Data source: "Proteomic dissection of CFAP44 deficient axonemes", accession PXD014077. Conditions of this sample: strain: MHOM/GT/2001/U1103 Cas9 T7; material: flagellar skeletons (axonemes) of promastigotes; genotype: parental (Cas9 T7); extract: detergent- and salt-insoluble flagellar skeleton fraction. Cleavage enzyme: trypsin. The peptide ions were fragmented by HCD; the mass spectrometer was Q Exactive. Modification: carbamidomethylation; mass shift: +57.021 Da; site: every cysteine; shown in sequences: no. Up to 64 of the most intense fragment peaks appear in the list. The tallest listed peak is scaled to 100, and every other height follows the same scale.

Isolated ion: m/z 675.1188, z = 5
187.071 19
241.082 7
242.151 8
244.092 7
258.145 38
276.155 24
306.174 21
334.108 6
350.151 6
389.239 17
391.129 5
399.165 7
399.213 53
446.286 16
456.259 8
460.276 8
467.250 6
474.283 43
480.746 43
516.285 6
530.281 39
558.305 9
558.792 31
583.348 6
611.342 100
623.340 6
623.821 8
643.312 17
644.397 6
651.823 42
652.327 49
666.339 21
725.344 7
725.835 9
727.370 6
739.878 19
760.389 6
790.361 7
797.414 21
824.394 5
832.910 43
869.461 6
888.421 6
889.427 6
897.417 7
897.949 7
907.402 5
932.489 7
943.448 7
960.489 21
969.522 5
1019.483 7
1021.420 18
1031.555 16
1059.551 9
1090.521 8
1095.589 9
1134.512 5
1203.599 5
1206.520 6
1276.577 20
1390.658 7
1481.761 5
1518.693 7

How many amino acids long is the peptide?
Peptide length = 29 residues.

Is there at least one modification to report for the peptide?
Yes, it has oxidation on M12.

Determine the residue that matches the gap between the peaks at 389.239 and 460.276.
Difference 71.037, in line with alanine (A) (residue mass 71.037).

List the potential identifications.
RAFVHWYVGEGM(ox)EEGEFSEAREDLAALEK
Certainty: 99%

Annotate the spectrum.
GE internal 187.071, GEG internal 244.092, y2-H2O+ 258.145, y2+ 276.155, b5++ 306.174, EGM(ox) internal 334.108, WY internal 350.151, y3+ 389.239, GEGM(ox) internal 391.129, b6++ 399.213, a4+ 446.286, y4+ 460.276, b4+ 474.283, b7++ 480.746, b8++ 530.281, y10++ 558.305, b9++ 558.792, a5+ 583.348, b5+ 611.342, b11-NH3++ 643.312, y6+ 644.397, b11++ 651.823, b11++ isotope 652.327, y12++ 666.339, b12++ 725.344, y13++ 739.878, b6+ 797.414, y15-NH3++ 824.394, y15++ 832.910, y16-H2O++ 888.421, a7+ 932.489, b7-NH3+ 943.448, b7+ 960.489, a8+ 1031.555, b8+ 1059.551

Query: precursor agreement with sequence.
Compared with the calculated m/z (675.1186), the error amounts to +0.3 ppm.

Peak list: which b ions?
b4, b5, b6, b7, b8, b9, b11 and b12.

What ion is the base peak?
The identity of the m/z 611.342 peak is b5+: the first 5 residues (RAFVH), charge 1+.

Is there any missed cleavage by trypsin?
2, after R1 and R21.